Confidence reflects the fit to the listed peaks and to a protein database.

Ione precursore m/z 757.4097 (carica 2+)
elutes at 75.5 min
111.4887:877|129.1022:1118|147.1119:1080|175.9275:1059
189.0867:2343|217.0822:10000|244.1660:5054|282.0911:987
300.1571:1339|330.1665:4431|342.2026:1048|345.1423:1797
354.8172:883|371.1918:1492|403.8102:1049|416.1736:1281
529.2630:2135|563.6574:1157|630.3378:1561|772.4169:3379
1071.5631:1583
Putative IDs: {"SELIDAIAASADLPK": "50%", "SELIDAIAASADIPK": "50%"}
These differ only by I and L, which have the same mass.
Observed mass: 1512.805 Da
What each peak is (best match):
b2	217.08
y2	244.17
b3	330.17
y8	772.42
a2	189.09
y11	1071.56
y6	630.34
DAIA internal	371.19
y1-H2O	129.10
y1	147.11
LID internal	342.20

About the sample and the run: The peptides result from digestion with trypsin. MS/MS on Q Exactive, fragmentation by HCD.